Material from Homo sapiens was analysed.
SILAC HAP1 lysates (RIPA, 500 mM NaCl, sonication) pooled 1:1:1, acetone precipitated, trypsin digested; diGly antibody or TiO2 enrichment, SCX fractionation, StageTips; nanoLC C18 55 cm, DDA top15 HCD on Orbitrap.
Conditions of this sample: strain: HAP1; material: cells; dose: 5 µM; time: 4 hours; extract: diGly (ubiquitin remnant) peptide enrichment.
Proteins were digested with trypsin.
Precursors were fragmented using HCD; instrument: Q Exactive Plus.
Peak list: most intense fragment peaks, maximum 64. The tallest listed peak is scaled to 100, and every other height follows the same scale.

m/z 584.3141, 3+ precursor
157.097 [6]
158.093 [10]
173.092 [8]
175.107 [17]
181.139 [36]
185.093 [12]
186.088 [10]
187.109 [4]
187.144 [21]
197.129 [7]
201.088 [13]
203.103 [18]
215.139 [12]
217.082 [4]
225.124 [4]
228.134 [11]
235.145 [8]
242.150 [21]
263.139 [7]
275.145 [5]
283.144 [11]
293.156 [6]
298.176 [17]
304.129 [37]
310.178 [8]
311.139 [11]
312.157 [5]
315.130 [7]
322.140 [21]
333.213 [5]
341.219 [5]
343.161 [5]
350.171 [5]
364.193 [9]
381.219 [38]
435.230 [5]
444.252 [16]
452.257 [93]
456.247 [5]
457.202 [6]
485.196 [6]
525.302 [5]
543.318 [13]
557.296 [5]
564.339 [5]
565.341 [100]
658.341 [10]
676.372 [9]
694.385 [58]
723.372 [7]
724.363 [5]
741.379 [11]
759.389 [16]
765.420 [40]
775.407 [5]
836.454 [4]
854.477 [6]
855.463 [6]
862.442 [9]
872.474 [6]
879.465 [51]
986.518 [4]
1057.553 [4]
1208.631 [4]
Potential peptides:
  TTLQVDTLNAELAAER[+6.0201]: firm
PTMs: a heavy SILAC label on R16
Chemical formula: C67[13C]6H125N21O28
Precursor mass error: +0.0 ppm
From protein: Myosin-10 (MYH10, P35580)
Location: 1762-1777
Precursor neutral mass: 1749.920 Da
Peaks accounted for:
int(NA-CO)	158.093
int(AE-CO)	173.092
a2	175.107
y1	181.139
b2-H2O	185.093
int(NA)	186.088
int(TL-CO)	187.144
int(TL-H2O)	197.129
int(AE)	201.088
b2	203.103
int(TL)	215.139
int(DT)	217.082
int(QV)	228.134
int(LQ)	242.150
y2-NH3	293.156
b3-H2O	298.176
int(NAE)	315.130
int(LQV)	341.219
int(QVD)	343.161
y3-NH3	364.193
y3	381.219
y4-NH3	435.230
y4	452.257
int(LQVD)	456.247
b5-H2O	525.302
b5	543.318
y5	565.341
b6	658.341
y6-H2O	676.372
y6	694.385
b7-H2O	741.379
b7	759.389
y7	765.420
y8-NH3	862.442
b8	872.474
y8	879.465
b9	986.518
b10	1057.553
y11	1208.631